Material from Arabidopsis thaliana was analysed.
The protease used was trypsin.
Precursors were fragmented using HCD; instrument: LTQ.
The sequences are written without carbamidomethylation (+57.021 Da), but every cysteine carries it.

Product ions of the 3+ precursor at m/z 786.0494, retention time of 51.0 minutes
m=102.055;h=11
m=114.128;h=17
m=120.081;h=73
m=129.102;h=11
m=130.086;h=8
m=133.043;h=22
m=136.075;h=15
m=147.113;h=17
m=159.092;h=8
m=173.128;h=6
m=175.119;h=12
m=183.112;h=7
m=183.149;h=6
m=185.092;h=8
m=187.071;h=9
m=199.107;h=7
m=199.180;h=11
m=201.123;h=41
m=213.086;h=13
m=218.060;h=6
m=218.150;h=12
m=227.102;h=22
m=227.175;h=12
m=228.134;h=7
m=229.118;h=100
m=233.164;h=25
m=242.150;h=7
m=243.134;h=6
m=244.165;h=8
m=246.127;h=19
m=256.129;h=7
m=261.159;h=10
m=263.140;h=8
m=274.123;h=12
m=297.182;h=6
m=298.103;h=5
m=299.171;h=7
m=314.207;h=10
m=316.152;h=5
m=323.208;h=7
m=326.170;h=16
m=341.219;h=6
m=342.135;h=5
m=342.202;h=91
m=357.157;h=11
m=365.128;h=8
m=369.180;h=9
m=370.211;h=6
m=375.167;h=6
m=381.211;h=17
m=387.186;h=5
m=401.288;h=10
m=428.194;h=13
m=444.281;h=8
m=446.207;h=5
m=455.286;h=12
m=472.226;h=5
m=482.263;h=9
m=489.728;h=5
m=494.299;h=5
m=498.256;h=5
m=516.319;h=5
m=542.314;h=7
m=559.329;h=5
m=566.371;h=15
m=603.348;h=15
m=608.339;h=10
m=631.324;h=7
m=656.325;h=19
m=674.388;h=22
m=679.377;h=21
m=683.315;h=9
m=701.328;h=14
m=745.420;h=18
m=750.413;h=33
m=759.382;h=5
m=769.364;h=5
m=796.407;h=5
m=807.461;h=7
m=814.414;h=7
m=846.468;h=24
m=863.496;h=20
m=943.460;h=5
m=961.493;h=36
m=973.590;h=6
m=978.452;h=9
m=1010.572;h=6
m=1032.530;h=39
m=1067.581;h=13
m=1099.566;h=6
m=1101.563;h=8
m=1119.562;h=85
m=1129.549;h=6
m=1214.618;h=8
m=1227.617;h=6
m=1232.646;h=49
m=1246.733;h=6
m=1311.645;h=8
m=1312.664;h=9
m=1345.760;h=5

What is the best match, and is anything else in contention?
CLTAPSAIEGECGFLAANLYAK
Match probability: 0.99

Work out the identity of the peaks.
102.06 = immonium E | 120.08 = immonium F | 129.10 = y1-H2O | 130.09 = y1-NH3 | 133.04 = a1 | 136.08 = immonium Y | 147.11 = y1 | 201.12 = y2-NH3 | 218.15 = y2 | 246.13 = a2 | 256.13 = internal APS | 274.12 = b2 | 299.17 = internal ANL | 357.16 = b3-H2O | 365.13 = internal CGF | 370.21 = internal LAAN | 375.17 = b3 | 381.21 = y3 | 428.19 = b4-H2O | 446.21 = b4 | 494.30 = y4 | 498.26 = internal PSAIE | 608.34 = y5 | 679.38 = y6 | 683.32 = b7-H2O | 701.33 = b7 | 750.41 = y7 | 796.41 = b8-H2O | 814.41 = b8 | 846.47 = y8-NH3 | 863.50 = y8 | 943.46 = b9 | 1010.57 = y9 | 1067.58 = y10 | 1227.62 = y11

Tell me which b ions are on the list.
b2, b3, b4, b7, b8 and b9.

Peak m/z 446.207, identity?
The peak at m/z 446.207 is b4: the first 4 residues (CLTA), charge 1+.

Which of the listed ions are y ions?
y1, y2, y3, y4, y5, y6, y7, y8, y9, y10 and y11.

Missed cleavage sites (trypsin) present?
None present.